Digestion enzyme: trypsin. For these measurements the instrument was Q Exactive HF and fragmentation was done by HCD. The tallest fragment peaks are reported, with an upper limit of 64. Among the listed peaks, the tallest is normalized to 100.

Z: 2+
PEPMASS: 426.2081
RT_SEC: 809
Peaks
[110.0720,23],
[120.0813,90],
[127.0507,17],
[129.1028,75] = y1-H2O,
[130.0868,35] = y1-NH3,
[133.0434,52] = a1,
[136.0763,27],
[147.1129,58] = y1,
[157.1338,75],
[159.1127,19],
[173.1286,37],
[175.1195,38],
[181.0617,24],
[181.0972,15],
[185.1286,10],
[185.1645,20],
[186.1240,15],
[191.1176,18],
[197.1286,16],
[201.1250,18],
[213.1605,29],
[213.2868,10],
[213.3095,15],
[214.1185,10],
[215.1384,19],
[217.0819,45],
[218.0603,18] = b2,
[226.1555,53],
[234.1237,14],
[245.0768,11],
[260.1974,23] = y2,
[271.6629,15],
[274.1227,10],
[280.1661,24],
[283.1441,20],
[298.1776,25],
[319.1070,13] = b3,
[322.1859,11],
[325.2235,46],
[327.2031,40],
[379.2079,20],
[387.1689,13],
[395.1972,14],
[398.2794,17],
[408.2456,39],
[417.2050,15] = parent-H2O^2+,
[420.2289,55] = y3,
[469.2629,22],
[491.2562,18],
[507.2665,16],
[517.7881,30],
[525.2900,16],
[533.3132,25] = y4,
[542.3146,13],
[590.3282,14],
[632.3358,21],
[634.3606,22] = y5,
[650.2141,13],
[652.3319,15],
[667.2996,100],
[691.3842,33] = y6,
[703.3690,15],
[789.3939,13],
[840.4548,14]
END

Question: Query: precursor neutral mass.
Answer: From (m/z − 1.00728) × 2 we get 850.402 Da.

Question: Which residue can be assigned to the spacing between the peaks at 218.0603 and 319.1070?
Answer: The gap comes to 101.0467. The residue that fits is threonine (T), residue mass 101.0477.

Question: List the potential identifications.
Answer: C[Carbamidomethyl]GTIC[Carbamidomethyl]LK (99%)

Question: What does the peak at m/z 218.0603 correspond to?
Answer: m/z 218.0603 = b2; the first 2 residues (CG), charge 1+.

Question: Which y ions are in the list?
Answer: y1, y2, y3, y4, y5 and y6.

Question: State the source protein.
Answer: Tetraspanin (cd151l, Q6P031), residues 11 to 17.

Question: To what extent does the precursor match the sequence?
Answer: The deviation from the calculated m/z of 426.2093 is -2.9 ppm.